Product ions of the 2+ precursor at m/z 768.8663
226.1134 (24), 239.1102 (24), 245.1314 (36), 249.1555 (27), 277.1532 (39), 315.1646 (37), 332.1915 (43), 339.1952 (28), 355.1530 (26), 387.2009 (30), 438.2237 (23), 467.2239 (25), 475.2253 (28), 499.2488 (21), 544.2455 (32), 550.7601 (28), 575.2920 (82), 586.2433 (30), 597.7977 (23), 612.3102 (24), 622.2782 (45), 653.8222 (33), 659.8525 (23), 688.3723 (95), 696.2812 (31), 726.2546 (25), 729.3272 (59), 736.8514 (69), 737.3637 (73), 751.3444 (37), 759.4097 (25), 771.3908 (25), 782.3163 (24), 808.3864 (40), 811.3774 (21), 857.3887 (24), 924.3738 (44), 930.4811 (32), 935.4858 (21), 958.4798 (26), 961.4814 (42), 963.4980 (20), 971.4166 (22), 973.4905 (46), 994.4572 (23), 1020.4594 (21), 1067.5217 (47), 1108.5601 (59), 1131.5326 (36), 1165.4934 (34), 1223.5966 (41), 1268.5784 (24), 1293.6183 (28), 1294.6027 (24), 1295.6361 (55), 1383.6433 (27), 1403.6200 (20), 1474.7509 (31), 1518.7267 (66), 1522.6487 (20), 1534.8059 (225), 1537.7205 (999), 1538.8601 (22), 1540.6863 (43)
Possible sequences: {"YLEHWLSM[Oxidation]EGQK": 0.90}
Calculated monoisotopic mass: 1535.7079 Da
Mass error: +6.6 ppm
From protein: Phosphoenolpyruvate carboxykinase [GTP], mitochondrial (Pck2, Q8BH04)
Residues whose order the peaks leave open: Y1-L2, L6-E9, G10-K12
Fragment assignments: {"y3": 332.1915, "y7": 808.3864, "y8": 994.4572, "y9": 1131.5326, "b2": 277.1532, "b5": 729.3272, "y3-17": 315.1646, "y9-64": 1067.5217, "y10-17^2": 622.2782, "a2": 249.1555}

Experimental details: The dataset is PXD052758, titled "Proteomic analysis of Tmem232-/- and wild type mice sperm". Biological source: Mus musculus. Conditions of this sample: material: sperm from caudal epididymis; time: 8 weeks old; multiplexed genotypes: Tmem232 knockout and wild type. The proteins underwent trypsin digestion. The mass spectrometer was timsTOF Pro. Processing: isotope clusters collapsed and converted to charge 1; other peaks left as measured.